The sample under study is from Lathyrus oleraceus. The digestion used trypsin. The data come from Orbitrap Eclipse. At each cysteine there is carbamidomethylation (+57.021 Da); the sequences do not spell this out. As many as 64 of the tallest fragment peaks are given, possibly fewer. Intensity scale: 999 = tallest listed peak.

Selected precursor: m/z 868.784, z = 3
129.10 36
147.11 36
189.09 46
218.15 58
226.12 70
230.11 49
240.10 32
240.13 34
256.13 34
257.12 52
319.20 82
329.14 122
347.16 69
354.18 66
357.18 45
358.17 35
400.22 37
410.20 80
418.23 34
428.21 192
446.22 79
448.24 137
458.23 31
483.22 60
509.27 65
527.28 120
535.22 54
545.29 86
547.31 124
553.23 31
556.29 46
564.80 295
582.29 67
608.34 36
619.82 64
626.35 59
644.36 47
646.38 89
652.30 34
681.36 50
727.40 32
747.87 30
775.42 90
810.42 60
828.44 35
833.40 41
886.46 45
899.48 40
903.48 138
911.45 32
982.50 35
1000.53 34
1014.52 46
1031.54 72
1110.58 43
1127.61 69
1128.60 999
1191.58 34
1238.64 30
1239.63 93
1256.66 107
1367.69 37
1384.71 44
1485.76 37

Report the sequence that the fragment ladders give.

The 3+ precursor at m/z 868.784 corresponds to a neutral mass of 2603.330 Da.

y ladder as read from the C-terminus, with water plus a proton (19.018) as the base:
y1 147.11: +128.09 = K
y2 218.15: +71.04 = A
y3 319.20: +101.05 = T
y4 448.24: +129.04 = E
y5 547.31: +99.07 = V
y6 646.38: +99.07 = V
y7 775.42: +129.04 = maybe E
y8 903.48: +128.06 = Q
y9 1031.54: +128.06 = Q
y10 1128.60: +97.06 = P
y11 1256.66: +128.06 = Q
y12 1384.71: +128.05 = Q
y13 1485.76: +101.05 = T
End of the y ladder to MH+: 1118.58 = an unresolved gap

For the b series, read from the N-terminus and start from a proton (1.007):
b2 189.09: +188.08 = possibly S + T (order not shown)
b4 347.16: +158.07 = possibly A + S, or G + T (order not shown)
b5 446.22: +99.06 = V
b6 545.29: +99.07 = V
b7 644.36: +99.07 = V

The complement of y 1485.76 lies 475.22 from b 644.36: an unresolved gap

The steps fix <gap 188.08><gap 158.07>VVV<gap 475.22>TQQPQQ<gap 129.04>VVETAK, where a mass stands for residues that they leave open.

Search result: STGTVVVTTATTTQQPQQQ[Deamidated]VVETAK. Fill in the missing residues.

ST weighs 188.080, for the gap of 188.08.
GT weighs 158.069, for the gap of 158.07.
TTATT weighs 475.228, for the gap of 475.22.
Q[Deamidated] weighs 129.043, for the gap of 129.04.
Peptide mass: 2603.329 Da (calculated).

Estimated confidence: near certain
Ion assignments: 147.11 (y1) | 218.15 (y2) | 319.20 (y3) | 448.24 (y4) | 547.31 (y5) | 646.38 (y6) | 775.42 (y7) | 903.48 (y8) | 1031.54 (y9) | 1128.60 (y10) | 564.80 (y10^2) | 1256.66 (y11) | 1384.71 (y12) | 1485.76 (y13) | 189.09 (b2) | 347.16 (b4) | 446.22 (b5) | 545.29 (b6) | 644.36 (b7) | 129.10 (y1-H2O) | 886.46 (y8-NH3) | 1014.52 (y9-NH3) | 1110.58 (y10-H2O) | 556.29 (y10-NH3^2) | 1238.64 (y11-H2O) | 1239.63 (y11-NH3) | 619.82 (y11-H2O^2) | 1367.69 (y12-NH3) | 329.14 (b4-H2O) | 428.21 (b5-H2O) | 527.28 (b6-H2O) | 626.35 (b7-H2O) | 727.40 (b8-H2O) | 828.44 (b9-H2O) | 899.48 (b10-H2O) | 1000.53 (b11-H2O) | 418.23 (a5) | 226.12 (internal QP) | 230.11 (internal TQ) | 257.12 (internal QQ) | 354.18 (internal QQP) | 357.18 (internal QQ[Deamidated]V) | 358.17 (internal TQQ) | 483.22 (internal PQQQ[Deamidated]) | 582.29 (internal PQQQ[Deamidated]V) | 681.36 (internal PQQQ[Deamidated]VV)